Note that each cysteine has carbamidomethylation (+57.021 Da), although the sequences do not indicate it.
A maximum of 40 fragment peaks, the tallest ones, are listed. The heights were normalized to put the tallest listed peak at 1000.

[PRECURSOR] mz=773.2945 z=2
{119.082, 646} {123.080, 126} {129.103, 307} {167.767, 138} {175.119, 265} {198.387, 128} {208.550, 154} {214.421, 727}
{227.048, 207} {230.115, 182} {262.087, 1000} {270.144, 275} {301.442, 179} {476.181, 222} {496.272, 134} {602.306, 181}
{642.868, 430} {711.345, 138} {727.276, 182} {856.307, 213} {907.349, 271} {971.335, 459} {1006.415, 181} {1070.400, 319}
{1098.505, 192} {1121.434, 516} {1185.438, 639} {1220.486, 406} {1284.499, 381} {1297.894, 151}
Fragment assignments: 175.119: y1 +R | 727.276: y5 | 856.307: y6 +E | 971.335: y7 +D | 1070.400: y8 +V | 1185.438: y9 +D | 1284.499: y10 +V | 262.087: b2 +TC | 476.181: b4 +VD | 1121.434: y9-CH4SO
Likeliest peptide: TCVDVDECM(+15.99)MNR (confidence 55%) / TCVDVDECMM(+15.99)NR (confidence 40%)
The site of the modification is ambiguous.
From protein: Fibrillin-1 (fbn1, A0AC58HW06)
Taxon: Danio rerio
Measured neutral mass: 1544.574 Da

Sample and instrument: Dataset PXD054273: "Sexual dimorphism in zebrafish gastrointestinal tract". The sample originates from Danio rerio. The sample: material: gastrointestinal tract. For digestion, trypsin was used. MS/MS on Q Exactive HF, fragmentation by HCD.